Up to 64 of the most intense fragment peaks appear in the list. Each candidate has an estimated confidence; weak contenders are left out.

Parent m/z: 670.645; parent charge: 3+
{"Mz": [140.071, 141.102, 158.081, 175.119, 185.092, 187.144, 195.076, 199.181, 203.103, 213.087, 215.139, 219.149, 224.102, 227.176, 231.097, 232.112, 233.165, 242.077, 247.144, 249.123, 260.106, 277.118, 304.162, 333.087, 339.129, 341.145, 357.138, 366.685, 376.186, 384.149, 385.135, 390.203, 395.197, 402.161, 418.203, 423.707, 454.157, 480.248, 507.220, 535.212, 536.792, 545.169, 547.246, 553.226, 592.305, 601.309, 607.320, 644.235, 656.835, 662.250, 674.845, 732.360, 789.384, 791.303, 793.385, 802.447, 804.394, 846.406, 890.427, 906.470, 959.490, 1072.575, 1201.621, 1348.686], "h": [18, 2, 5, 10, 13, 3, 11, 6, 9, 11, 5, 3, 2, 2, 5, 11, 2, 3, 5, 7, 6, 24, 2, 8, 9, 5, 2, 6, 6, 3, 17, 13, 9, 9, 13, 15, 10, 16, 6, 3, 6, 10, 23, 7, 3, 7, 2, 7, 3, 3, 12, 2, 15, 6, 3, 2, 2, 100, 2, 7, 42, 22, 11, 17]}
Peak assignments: 175.119 y1 +R, 304.162 y2 +E, 418.203 y3 +N, 547.246 y4 +E, 789.384 y5 +K[GG], 395.197 y5++, 846.406 y6 +G, 423.707 y6++, 959.490 y7 +L, 480.248 y7++, 1072.575 y8 +L, 536.792 y8++, 1201.621 y9 +E, 601.309 y9++, 1348.686 y10 +F, 674.845 y10++, 804.394 y12++ +C[Carbamidomethyl]V, 890.427 y14++ +GD, 231.097 b2 +ET, 662.250 b6, 592.305 y9-H2O++, 213.087 b2-H2O, 385.135 b4-H2O, 545.169 b5-H2O, 644.235 b6-H2O, 791.303 b7-H2O, 203.103 a2, 199.181 internal LL-CO, 219.149 internal VF-CO, 227.176 internal LL, 232.112 internal C[Carbamidomethyl]V-CO, 247.144 internal VF, 249.123 internal FE-CO, 260.106 internal C[Carbamidomethyl]V, 277.118 internal FE, 333.087 internal GDC[Carbamidomethyl], 376.186 internal VFE, 390.203 internal FEL
Sequences that fit:
1) ETGDC[Carbamidomethyl]VFELLGK[GG]ENER	99%
PTMs: carbamidomethylation on C5 and a diglycine remnant of ubiquitin on K12
Formula: C83H132N24O32S
Monoisotopic mass: 2008.9160 Da
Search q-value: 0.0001
From protein: E3 ubiquitin-protein ligase RAD18 (Rad18, Q9QXK2)
Species: Mus musculus
Measured neutral mass: 2008.913 Da
Order taken from the database: E1-T2, G3-D4, C5-V6

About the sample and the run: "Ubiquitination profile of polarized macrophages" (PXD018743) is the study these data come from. Species sampled: Mus musculus. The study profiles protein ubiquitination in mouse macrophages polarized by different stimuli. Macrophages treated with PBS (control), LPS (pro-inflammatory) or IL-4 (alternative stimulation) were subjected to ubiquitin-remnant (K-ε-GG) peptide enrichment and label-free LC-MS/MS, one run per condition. Experimental condition: material: macrophages; treatment: vehicle (PBS); extract: K-ε-GG ubiquitin remnant peptide enrichment. Proteins were proteolysed with trypsin. The instrument in this experiment was Q Exactive; ions were fragmented by HCD.